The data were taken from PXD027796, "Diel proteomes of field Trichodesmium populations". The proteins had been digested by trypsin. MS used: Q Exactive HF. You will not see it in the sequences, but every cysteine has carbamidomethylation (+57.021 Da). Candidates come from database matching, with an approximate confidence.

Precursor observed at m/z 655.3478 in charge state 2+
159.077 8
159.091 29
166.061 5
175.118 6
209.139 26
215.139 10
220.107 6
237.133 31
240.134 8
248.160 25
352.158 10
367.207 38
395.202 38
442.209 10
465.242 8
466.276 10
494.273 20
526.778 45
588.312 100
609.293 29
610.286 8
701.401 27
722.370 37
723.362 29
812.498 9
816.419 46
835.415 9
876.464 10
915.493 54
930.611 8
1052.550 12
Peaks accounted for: 248.160 (y(2) +TK), 588.312 (y(5) +PGW), 701.401 (y(6) +L), 816.419 (y(7) +D), 915.493 (y(8) +V), 1052.550 (y(9) +H), 526.778 (y(9)++), 159.077 (b(2) +AS), 395.202 (b(4) +VH), 494.273 (b(5) +V), 609.293 (b(6) +D), 722.370 (b(7) +L), 876.464 (b(9) +PG), 240.134 (b(3)-H2O), 367.207 (a(4)), 466.276 (a(5)), 209.139 (internal VH-CO), 237.133 (internal VH), 352.158 (internal HVD), 442.209 (internal PGWT), 465.242 (internal HVDL), 159.091 (imm. W)
Candidates:
1. ASVHVDLPGWTK, very high, 99%
Modifications: none
Formula: C60H92N16O17
Mass error: -1.2 ppm
Intensity explained: 87%
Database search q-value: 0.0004
Order taken from the database: A1-S2, P8-G9, T11-K12